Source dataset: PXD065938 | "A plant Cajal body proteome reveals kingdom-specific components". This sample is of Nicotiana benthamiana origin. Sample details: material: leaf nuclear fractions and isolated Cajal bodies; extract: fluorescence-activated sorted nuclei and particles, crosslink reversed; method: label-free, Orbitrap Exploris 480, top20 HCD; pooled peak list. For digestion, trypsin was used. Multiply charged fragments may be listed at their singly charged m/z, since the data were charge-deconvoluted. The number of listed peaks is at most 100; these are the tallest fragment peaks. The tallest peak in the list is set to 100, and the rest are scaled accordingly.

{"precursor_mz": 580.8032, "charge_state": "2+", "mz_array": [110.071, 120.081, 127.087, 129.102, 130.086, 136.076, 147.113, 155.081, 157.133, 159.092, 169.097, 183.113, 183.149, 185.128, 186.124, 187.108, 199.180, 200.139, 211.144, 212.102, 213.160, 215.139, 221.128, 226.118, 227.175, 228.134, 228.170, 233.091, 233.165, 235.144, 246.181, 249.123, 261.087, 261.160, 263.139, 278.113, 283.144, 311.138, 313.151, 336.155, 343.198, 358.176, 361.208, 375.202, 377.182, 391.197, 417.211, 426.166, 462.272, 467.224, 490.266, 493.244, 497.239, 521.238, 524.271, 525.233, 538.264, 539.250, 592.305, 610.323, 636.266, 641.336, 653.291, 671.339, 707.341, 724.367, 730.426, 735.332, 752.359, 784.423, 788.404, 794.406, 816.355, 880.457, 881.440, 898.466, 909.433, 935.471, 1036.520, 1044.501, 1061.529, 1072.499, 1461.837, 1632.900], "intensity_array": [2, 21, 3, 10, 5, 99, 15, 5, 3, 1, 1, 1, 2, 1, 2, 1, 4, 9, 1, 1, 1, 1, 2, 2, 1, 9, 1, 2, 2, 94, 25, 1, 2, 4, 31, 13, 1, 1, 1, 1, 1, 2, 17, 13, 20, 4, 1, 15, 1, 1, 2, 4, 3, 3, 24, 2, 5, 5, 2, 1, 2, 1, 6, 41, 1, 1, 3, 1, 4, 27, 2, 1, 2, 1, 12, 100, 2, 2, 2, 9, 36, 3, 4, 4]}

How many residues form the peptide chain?
A total of 9 residues.

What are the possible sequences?
VYNLFYDVK, 0.99

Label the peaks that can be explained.
147.113 [y1] | 246.181 [y2] | 361.208 [y3] | 524.271 [y4] | 671.339 [y5] | 784.423 [y6] | 898.466 [y7] | 1061.529 [y8] | 263.139 [b2] | 377.182 [b3] | 490.266 [b4] | 129.102 [y1-H2O] | 130.086 [y1-NH3] | 228.170 [y2-H2O] | 343.198 [y3-H2O] | 880.457 [y7-H2O] | 881.440 [y7-NH3] | 1044.501 [y8-NH3] | 235.144 [a2] | 462.272 [a4] | 200.139 [int. NL-CO] | 228.134 [int. NL] | 233.165 [int. LF-CO] | 261.160 [int. LF] | 278.113 [int. YN] | 283.144 [int. FY-CO] | 311.138 [int. FY] | 375.202 [int. NLF] | 391.197 [int. YNL] | 426.166 [int. FYD] | 525.233 [int. FYDV] | 538.264 [int. YNLF] | 539.250 [int. LFYD] | 120.081 [imm. F] | 136.076 [imm. Y]

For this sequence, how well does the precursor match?
The deviation from the calculated m/z of 580.8030 is +0.4 ppm.